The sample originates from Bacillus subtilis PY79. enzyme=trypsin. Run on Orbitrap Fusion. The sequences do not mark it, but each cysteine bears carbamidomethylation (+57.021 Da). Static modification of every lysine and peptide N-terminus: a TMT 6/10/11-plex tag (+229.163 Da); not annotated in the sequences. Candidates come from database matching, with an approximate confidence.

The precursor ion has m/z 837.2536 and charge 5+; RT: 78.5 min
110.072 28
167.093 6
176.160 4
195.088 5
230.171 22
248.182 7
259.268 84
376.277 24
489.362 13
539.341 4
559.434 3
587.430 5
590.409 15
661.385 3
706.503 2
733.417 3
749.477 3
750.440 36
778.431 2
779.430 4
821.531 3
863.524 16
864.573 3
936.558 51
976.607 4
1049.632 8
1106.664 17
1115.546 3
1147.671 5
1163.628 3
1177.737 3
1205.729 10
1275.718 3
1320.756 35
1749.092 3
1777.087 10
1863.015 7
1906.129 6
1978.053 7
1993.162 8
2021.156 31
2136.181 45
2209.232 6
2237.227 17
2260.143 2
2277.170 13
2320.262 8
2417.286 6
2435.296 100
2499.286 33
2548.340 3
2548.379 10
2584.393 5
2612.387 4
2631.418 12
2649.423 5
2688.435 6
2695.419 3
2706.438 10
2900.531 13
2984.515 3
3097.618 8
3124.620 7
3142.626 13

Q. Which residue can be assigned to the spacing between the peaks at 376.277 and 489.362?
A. The residue mass of leucine or isoleucine (L/I) is 113.084, which matches the gap of 113.085.

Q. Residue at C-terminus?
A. Lysine, i.e. K.

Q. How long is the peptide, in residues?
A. 30 residues in total.

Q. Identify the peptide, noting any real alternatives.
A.
- KFSDLGVDVKEDDTM(+15.99)DITGHGAGNLICTLK	high

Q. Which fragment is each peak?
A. Imm-H = 110.072 | int. GH-CO = 167.093 | int. GH = 195.088 | tag ion = 230.171 | y_1+ = 376.277 | y_2+ = 489.362 | a_1+ = 559.434 | b_1+ = 587.430 | y_3+ = 590.409 | a_2+ = 706.503 | y_4-NH3+ = 733.417 | y_4+ = 750.440 | b_3+ = 821.531 | y_5+ = 863.524 | b_4+ = 936.558 | y_6+ = 976.607 | b_6+ = 1106.664 | y_8+ = 1147.671 | a_7+ = 1177.737 | b_7+ = 1205.729 | b_8+ = 1320.756 | a_10+ = 1749.092 | b_10+ = 1777.087 | b_11+ = 1906.129 | a_12+ = 1993.162 | b_12+ = 2021.156 | b_13+ = 2136.181 | a_14+ = 2209.232 | b_14+ = 2237.227 | b_15-CH4SO+ = 2320.262 | b_16-CH4SO+ = 2435.296 | b_16+ = 2499.286 | b_17-CH4SO+ = 2548.379 | a_17+ = 2584.393 | b_17+ = 2612.387 | b_18-CH4SO+ = 2649.423 | b_18-H2O+ = 2695.419 | b_19-CH4SO+ = 2706.438 | b_21-CH4SO+ = 2900.531 | b_24-CH4SO+ = 3142.626

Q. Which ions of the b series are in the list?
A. b1, b3, b4, b6, b7, b8, b10, b11, b12, b13, b14, b16 and b17.

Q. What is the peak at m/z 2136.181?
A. The ion observed at m/z 2136.181 is b_13+. It represents the first 13 residues (KFSDLGVDVKEDD), charge 1+.

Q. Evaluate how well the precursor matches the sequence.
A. That is an error of +3.7 ppm, since the calculated m/z is 837.2505.

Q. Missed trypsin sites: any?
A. 2; cleavage was missed after K1 and K10.